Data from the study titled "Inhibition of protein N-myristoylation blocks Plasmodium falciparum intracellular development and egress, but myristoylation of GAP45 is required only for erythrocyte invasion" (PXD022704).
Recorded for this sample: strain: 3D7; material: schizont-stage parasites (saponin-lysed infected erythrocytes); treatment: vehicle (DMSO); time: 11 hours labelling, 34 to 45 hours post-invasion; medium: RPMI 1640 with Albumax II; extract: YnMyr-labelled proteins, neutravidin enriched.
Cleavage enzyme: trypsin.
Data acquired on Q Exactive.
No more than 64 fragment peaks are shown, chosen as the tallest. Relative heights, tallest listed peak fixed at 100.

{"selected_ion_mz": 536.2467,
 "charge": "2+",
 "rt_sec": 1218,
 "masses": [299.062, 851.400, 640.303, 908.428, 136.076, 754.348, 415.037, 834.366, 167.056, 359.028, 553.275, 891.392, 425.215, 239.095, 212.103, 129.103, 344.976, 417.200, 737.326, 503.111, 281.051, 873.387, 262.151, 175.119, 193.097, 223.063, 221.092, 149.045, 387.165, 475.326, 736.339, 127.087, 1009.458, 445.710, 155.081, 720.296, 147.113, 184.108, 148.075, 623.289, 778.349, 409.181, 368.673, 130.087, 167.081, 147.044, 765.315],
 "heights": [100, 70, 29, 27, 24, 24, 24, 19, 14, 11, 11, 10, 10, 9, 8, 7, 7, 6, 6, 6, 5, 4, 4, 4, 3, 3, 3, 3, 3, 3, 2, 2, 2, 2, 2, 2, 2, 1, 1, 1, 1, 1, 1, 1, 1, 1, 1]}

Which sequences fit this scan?
- YGPNSQYSR (confidence 99%)

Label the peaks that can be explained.
851.400	y7
640.303	y5
908.428	y8
136.076	immonium Y
754.348	y6
553.275	y4
891.392	y8-NH3
425.215	y3
212.103	int. PN
417.200	y7-H2O++
737.326	y6-NH3
262.151	y2
175.119	y1
193.097	a2
221.092	b2
736.339	y6-H2O
127.087	int. GP-CO
445.710	y8-H2O++
155.081	int. GP
184.108	int. PN-CO
368.673	y6-H2O++

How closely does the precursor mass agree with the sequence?
The theoretical value, m/z 536.2463, yields a relative error of +0.7 ppm.